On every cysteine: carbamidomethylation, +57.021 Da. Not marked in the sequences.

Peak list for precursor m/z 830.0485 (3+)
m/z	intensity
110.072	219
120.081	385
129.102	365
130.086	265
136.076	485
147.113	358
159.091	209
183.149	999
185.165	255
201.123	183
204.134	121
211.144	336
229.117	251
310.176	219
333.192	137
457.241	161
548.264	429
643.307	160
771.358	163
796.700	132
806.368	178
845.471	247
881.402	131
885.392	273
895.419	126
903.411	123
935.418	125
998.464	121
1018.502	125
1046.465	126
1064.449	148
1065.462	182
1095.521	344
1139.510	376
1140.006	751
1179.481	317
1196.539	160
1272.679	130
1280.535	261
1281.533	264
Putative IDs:
* PIWTRNPDDITN(+0.98)EEYGEFYK: 99%
Mods: deamidation on N12 | Molecular formula: C113H158N26O38 | Share of listed intensity explained: 74% | Species: Homo sapiens | Neutral mass: 2487.124 Da
Annotation: a(2) (183.149), y(18)^2 iso1 (1140.006), Imm-Y (136.076), b(9)^2 (548.264), Imm-F (120.081), y(18)^2 (1139.510), y(1)-18 (129.102), y(1) (147.113), b(9) (1095.521), b(2) (211.144), y(9) (1179.481), y(1)-17 (130.086), y(10) iso1 (1281.533), y(10) (1280.535), int DI (229.117), y(2) (310.176), Imm-W (159.091), int DI-28 (201.123), y(6) (806.368), y(3) (457.241), y(5) (643.307), y(8) (1064.449), y(17)^2 (1046.465), y(7) (935.418)

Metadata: Species: Homo sapiens. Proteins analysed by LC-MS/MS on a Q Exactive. Recorded for this sample: method: Q Exactive, LC-MS/MS. The sample was digested using trypsin. The spectra were recorded with HCD fragmentation.